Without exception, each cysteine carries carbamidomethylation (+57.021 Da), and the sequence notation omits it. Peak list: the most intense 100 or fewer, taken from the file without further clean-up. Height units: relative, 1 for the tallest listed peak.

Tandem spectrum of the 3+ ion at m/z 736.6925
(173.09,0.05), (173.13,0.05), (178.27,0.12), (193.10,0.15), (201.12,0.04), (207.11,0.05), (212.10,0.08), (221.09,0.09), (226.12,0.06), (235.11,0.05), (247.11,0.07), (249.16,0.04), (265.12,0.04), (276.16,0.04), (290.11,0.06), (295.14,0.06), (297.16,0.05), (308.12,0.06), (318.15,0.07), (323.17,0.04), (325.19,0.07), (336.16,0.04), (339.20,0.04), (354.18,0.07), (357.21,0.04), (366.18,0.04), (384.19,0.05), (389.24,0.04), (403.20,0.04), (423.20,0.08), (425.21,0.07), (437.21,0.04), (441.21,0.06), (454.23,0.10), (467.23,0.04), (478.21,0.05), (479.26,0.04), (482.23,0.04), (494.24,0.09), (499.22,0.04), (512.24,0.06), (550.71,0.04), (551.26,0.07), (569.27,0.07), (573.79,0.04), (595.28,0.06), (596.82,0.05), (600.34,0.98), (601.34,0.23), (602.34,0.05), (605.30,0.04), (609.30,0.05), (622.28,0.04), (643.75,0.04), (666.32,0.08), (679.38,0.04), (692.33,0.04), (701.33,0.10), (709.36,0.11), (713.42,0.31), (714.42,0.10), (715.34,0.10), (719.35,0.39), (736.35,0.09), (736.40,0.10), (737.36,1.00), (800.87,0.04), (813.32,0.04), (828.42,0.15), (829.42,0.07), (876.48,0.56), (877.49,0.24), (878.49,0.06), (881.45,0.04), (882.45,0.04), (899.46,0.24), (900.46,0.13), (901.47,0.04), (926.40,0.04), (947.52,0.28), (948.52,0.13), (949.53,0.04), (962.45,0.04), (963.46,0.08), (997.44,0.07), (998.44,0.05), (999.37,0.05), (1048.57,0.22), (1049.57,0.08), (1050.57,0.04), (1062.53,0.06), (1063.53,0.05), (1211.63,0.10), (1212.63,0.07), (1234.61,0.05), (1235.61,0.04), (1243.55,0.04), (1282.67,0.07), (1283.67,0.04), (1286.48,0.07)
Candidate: GYSIS(ph)PQIAYTAYLPNLEK (prob. 95%)
Modified residues: phosphorylation on S5
Elemental formula: C99H151N22O33P
Bonds covered: 12 of 18
Identified fragments:
mz,ion
276.16,y2
389.24,y3
600.34,y5
713.42,y6
357.21,y6^2
876.48,y7
947.52,y8
1048.57,y9
1211.63,y10
1282.67,y11
221.09,b2
308.12,b3
813.32,b7
926.40,b8
997.44,b9
290.11,b3-H2O
403.20,b4-H2O
715.34,b7-H3PO4
828.42,b8-H3PO4
899.46,b9-H3PO4
1062.53,b10-H3PO4
1243.55,b11-H2O
1234.61,b12-H3PO4
193.10,a2
173.09,int TA
173.13,int SI-CO
201.12,int SI
207.11,int AY-CO
212.10,int PN
226.12,int PQ
235.11,int AY
247.11,int YT-H2O
265.12,int YT
318.15,int AYT-H2O
325.19,int LPN
336.16,int AYT
339.20,int PQI
454.23,int PNLE
499.22,int YTAY
601.34,y5+i
602.34,y5+2i
714.42,y6+i
829.42,b8-H3PO4+i
877.49,y7+i
878.49,y7+2i
900.46,b9-H3PO4+i
901.47,b9-H3PO4+2i
948.52,y8+i
949.53,y8+2i
998.44,b9+i
1049.57,y9+i
1050.57,y9+2i
1063.53,b10-H3PO4+i
1212.63,y10+i
1235.61,b12-H3PO4+i
1283.67,y11+i

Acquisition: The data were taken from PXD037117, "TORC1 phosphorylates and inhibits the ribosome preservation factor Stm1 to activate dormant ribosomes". Species in the dataset: Saccharomyces cerevisiae and Homo sapiens. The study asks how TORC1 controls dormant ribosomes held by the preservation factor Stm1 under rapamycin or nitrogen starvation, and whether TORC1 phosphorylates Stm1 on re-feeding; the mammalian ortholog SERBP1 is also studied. Experimental condition: extract: phosphopeptides (Fe(III)-IMAC enrichment). Acquisition was done on Orbitrap Fusion Lumos.